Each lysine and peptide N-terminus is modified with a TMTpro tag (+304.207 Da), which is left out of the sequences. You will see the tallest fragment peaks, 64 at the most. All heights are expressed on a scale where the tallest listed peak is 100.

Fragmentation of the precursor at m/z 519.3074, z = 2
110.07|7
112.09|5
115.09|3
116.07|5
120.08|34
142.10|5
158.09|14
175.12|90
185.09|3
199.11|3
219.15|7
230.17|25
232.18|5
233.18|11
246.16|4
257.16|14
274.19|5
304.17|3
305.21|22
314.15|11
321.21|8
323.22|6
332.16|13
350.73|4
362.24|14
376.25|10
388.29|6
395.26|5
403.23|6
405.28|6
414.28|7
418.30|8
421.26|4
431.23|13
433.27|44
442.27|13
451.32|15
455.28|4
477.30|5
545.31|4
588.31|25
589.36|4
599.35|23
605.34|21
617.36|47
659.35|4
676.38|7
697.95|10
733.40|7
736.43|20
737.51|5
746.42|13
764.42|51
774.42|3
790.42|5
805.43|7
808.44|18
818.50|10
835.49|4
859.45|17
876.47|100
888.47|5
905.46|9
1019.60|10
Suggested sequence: GAPSFVR (prob. 0.90)
Modifications: only the fixed ones; Molecular formula: C41[13C]7H77N11[15N]2O12; Theoretical neutral mass: 1036.5990 Da; Error: +1.2 ppm; Cleavages seen: 5 of 6; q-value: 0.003; Taxon: Mus musculus
Fragment assignments:
  175.12 y1
  274.19 y2
  421.26 y3
  605.34 y5
  676.38 y6
  362.24 b1
  433.27 b2
  617.36 b4
  764.42 b5
  158.09 y1-NH3
  257.16 y2-NH3
  588.31 y5-NH3
  659.35 y6-NH3
  599.35 b4-H2O
  746.42 b5-H2O
  405.28 a2
  589.36 a4
  736.43 a5
  185.09 int(PS)
  314.15 int(PSF-H2O)
  332.16 int(PSF)
  431.23 int(PSFV)
  112.09 immonium R-NH3
  120.08 immonium F
  305.21 tag ion

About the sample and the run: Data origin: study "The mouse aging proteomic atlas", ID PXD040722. The origin of the sample is Mus musculus. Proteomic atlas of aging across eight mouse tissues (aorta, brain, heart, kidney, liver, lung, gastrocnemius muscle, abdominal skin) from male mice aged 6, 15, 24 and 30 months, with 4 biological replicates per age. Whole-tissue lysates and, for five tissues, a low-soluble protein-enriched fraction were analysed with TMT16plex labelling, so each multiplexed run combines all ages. The sample: strain: C57BL/6J; genotype: wild type; mixed in run: ages 6, 15, 24 and 30 months. The digestion used trypsin. The mass spectrometer used for acquisition was Orbitrap Fusion Lumos.